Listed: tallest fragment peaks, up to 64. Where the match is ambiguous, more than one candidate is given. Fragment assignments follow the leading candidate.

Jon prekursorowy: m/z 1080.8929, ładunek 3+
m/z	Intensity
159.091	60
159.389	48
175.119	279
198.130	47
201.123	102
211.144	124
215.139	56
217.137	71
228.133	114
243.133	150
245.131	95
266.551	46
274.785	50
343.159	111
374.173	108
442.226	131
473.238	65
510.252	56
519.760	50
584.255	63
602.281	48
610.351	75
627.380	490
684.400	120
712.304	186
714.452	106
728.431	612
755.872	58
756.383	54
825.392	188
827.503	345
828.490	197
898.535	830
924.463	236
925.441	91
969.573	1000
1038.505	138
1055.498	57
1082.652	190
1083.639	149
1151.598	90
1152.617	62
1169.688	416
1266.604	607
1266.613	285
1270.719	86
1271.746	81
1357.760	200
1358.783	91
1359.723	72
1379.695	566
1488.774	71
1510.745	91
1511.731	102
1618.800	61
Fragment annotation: 175.12: y1, 201.12: b2, 211.14: int. PI, 215.14: int. LE-CO, 217.14: int. LM-CO, 228.13: int. NI, 243.13: int. LE, 245.13: int. LM, 343.16: int. NID, 374.17: int. MLE, 442.23: int. VNID, 510.25: int. MHQI, 519.76: b9^2, 584.26: b5, 610.35: y5-NH3, 627.38: y5, 712.30: b6, 728.43: y6, 755.87: b13^2, 825.39: b7, 827.50: y7, 898.54: y8, 924.46: b8, 969.57: y9, 1038.51: b9, 1082.65: y10, 1151.60: b10, 1169.69: y11, 1266.61: b11, 1270.72: y12, 1357.76: y13, 1379.70: b12, 1510.75: b13
Shortlist:
  LSDMHQIVNIDLMLEMSTSLAAVTPIIER (0.99)
Calculated mass: 3239.6604 Da
Precursor error: -1.1 ppm
Bond coverage: 20 of 28
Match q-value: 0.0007
Taxon: Homo sapiens
Neutral mass: 3239.657 Da
Residues the ladder does not order: L1-S2, D3-H5, L14-M16, P25-E28

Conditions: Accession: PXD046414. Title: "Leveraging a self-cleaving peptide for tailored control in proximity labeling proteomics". Biological source: Homo sapiens. Recorded for this sample: material: cells; extract: streptavidin pull-down of biotinylated proteins. For digestion, trypsin was used. The data come from Q Exactive HF. Fragment peaks have been charge-reduced to 1+ wherever their charge could be determined.